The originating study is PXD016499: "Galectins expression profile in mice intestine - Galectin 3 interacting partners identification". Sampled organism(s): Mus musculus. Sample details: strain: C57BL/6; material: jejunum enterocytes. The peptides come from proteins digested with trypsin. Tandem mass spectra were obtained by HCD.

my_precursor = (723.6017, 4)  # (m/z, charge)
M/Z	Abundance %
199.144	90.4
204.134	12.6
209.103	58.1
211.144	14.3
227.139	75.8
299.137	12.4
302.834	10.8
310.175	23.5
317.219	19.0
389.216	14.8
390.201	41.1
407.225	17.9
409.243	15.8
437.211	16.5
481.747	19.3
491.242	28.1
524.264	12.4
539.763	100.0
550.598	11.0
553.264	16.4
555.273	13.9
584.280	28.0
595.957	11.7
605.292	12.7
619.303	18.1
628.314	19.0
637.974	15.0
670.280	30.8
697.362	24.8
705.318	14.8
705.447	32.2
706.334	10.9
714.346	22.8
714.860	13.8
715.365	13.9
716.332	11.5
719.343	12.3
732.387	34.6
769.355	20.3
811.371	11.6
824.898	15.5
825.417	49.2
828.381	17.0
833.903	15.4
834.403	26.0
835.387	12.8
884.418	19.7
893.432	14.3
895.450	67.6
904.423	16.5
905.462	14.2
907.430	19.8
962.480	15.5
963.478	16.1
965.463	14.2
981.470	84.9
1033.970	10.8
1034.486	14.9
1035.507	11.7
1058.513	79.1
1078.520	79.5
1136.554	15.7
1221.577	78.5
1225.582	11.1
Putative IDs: {"HALDFIQHFNEGKEFPPC(cam)SIDVYK": "99%"}
Elemental formula: C133H191N33O38S
Precursor mass error: +1.0 ppm
Intensity explained: 47%
Bond coverage: 14 of 23
Observed mass: 2890.378 Da
Fragment annotation: 209.103 (b2); 310.175 (y2); 389.216 (int. FIQ); 409.243 (y3); 437.211 (b4); 481.747 (b8(2+)); 491.242 (y8(2+)); 524.264 (y4); 539.763 (y9(2+)); 555.273 (b9(2+)); 584.280 (b5); 605.292 (b15(3+)); 670.280 (int. PPC(cam)SID); 697.362 (b6); 719.343 (prec-17(4+)); 824.898 (b14-18(2+)); 825.417 (b7); 828.381 (b21(3+)); 833.903 (b14(2+)); 834.403 (b14(2+) M+1); 884.418 (y7); 907.430 (b15(2+)); 962.480 (b8); 963.478 (b8 M+1); 965.463 (y16(2+)); 981.470 (y8); 1033.970 (y17(2+)); 1078.520 (y9); 1225.582 (y10)